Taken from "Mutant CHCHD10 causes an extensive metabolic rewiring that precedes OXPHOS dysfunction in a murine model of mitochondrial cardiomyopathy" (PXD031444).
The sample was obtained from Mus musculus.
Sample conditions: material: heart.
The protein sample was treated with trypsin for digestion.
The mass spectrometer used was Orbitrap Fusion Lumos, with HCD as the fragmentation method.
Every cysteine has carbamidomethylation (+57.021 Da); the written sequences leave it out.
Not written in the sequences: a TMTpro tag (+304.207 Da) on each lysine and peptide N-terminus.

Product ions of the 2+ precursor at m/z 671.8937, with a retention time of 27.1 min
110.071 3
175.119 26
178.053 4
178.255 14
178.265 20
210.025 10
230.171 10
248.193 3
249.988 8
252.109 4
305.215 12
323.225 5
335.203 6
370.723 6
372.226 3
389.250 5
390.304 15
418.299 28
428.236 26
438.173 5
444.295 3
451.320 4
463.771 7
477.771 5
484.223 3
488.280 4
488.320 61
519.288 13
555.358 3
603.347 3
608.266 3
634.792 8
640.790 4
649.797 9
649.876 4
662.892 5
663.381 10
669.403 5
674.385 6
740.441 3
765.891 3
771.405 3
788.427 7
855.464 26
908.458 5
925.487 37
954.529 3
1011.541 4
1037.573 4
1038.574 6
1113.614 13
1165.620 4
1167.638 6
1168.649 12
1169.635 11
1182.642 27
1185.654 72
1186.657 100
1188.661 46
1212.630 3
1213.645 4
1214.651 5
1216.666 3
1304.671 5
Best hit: IHNADVTLR (confident, 99%)
Chemical formula: C52[13C]7H100N16[15N]2O17; Matched intensity: 42%; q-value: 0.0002; Precursor neutral mass: 1341.773 Da; Stretches of unproven order: T7-L8
Fragment ions: H immonium at 110.071 | y1 at 175.119 | int HN at 252.109 | tag ion at 305.215 | b4^2 at 370.723 | y3-NH3 at 372.226 | y3 at 389.250 | a1 at 390.304 | b1 at 418.299 | b5^2 at 428.236 | int HNAD at 438.173 | b6^2 at 477.771 | y4 at 488.320 | b7-H2O^2 at 519.288 | b2 at 555.358 | y5 at 603.347 | precursor-H2O^2 at 662.892 | precursor-NH3^2 at 663.381 | b3 at 669.403 | y6 at 674.385 | b4 at 740.441 | y7-NH3 at 771.405 | y7 at 788.427 | b5 at 855.464 | y8-NH3 at 908.458 | y8 at 925.487 | b6 at 954.529 | b7-H2O at 1037.573